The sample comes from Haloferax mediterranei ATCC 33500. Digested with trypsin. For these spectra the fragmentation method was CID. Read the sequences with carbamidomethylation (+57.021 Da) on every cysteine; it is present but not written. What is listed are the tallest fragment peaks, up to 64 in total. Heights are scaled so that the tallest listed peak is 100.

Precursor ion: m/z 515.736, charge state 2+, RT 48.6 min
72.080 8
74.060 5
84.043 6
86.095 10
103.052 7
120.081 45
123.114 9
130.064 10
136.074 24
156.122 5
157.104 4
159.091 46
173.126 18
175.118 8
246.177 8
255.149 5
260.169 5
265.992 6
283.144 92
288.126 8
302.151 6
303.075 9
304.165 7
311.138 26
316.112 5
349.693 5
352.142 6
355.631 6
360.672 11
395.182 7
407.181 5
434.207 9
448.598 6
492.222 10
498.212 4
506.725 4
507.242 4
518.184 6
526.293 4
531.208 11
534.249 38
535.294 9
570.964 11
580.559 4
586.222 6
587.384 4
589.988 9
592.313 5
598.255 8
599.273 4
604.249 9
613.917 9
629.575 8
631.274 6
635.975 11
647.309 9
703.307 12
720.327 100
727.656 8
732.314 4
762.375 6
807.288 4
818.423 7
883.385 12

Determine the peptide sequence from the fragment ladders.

The precursor appears at m/z 515.736 with charge 2+; its neutral mass is 1029.457 Da.

y ladder (C-terminus first), start = water + proton (19.018):
y1 175.118: +156.100 = R
y2 304.165: +129.047 = E
y4 534.249: +230.084 = a mass that would fit E + T
y5 720.327: +186.078 = W
y6 883.385: +163.058 = Y
Mass difference, last y ion to MH+: 147.08 = F

Reading the b ions from the N-terminus, with a proton (1.007) as the start:
b2 311.138: +310.131 = a mass that would fit F + Y
b4 598.255: +287.117 = a mass that would fit T + W
Between the last b ion and the whole peptide (MH+ - H2O): 414.20 = residues not identified by this step

Given the precursor mass, the b ion at 598.255 and the y ion at 534.249 break bonds that are 101.03 apart: T
Given the precursor mass, the b ion at 598.255 and the y ion at 304.165 break bonds that are 129.05 apart: E

The spectrum matches FYWTEER, whose calculated mass is 1029.456 Da.

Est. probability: 99%
Marked peaks: 74.06 [imm. T] | 84.04 [imm. E-H2O] | 120.08 [imm. F] | 136.07 [imm. Y] | 159.09 [imm. W] | 175.12 [y1] | 283.14 [a2] | 304.17 [y2] | 311.14 [b2] | 360.67 [y5++] | 506.73 [p-H2O++] | 534.25 [y4] | 598.26 [b4] | 703.31 [y5-NH3] | 720.33 [y5] | 883.39 [y6]